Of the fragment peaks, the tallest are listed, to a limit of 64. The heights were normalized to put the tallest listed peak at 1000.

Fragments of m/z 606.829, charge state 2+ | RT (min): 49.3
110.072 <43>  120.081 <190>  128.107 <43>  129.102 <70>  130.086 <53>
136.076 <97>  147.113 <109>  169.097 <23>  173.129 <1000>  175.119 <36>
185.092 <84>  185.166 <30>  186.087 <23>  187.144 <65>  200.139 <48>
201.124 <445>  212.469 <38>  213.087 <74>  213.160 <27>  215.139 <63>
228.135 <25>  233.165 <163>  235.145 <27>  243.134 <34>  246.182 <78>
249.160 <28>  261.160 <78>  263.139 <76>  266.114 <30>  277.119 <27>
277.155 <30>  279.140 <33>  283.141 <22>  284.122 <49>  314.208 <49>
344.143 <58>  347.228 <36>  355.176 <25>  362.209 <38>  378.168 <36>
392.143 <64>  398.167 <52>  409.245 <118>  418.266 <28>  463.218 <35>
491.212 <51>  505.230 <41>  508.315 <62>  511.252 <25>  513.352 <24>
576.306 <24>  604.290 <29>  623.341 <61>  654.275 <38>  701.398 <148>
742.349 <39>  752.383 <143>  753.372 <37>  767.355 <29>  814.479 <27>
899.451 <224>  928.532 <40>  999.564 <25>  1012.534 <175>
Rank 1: SILFEDVYVK [99%]
Chemical formula: C58H89N11O17
Calculated mass: 1211.6438 Da
Cleavages seen: 8 of 9
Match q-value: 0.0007
Protein match: Pyruvate dehydrogenase E1 component subunit alpha, mitochondrial (PDA1, P16387)
Peptide ends: one end was not made by the enzyme
Identified fragments:
a2	173.129
b2	201.124
y7	899.451
immonium F	120.081
y8	1012.534
int(LF-28)	233.165
y6	752.383
y3	409.245
y1	147.113
immonium Y	136.076
int(LF)	261.160
y2	246.182
int(VY)	263.139
y1-18	129.102
int(FED)	392.143
y4	508.315
y5	623.341
int(EDV)	344.143
y1-17	130.086
int(FEDV)	491.212
b3	314.208
int(LFED)	505.230
int(VYV)	362.209
int(DVY)	378.168
int(FE)	277.119
int(VY-28)	235.145

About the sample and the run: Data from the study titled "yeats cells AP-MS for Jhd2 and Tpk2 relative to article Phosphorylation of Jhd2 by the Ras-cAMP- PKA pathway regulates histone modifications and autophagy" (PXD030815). The biological source of the sample is Saccharomyces cerevisiae. Proteins were proteolysed with trypsin. Tandem mass spectra were obtained on Q Exactive HF by means of HCD fragmentation.